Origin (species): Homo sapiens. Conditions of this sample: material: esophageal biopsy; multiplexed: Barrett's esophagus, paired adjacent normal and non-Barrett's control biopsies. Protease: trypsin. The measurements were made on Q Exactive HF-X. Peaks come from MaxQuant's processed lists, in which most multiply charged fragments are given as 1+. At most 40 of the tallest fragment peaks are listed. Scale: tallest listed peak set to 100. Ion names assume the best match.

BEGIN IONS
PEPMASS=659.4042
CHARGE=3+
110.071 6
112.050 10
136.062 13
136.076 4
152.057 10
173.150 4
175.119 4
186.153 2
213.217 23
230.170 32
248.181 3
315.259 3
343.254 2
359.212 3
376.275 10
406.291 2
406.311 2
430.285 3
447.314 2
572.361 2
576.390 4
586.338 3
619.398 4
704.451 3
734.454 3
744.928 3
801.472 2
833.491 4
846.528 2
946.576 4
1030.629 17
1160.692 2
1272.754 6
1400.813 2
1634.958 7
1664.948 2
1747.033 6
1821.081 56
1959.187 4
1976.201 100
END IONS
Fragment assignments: y1+ = 376.275, y3+ = 576.390, y4+ = 704.451, y5+ = 833.491, y6+ = 946.576, b1+ = 343.254, b2+ = 430.285, b5+ = 1030.629, b6++ = 572.361, b7+ = 1272.754, b8+ = 1400.813, a1+ = 315.259, parent+ = 1976.201, whole tag = 230.170
Peptide: [TMT6plex]-ISQK[TMT6plex]DIEQSIK[TMT6plex] - very strong, 99%
PTMs: a TMT 6/10/11-plex tag on the N-terminus, a TMT 6/10/11-plex tag on K4 and a TMT 6/10/11-plex tag on K11
Molecular formula: C79[13C]12H157N18[15N]3O26
Monoisotopic mass: 1975.1922 Da
Intensity explained: 51%
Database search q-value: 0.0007
From protein: Annexin A4 (ANXA4, P09525)
Location: 215-225
Taxon: Homo sapiens
Measured neutral mass: 1975.191 Da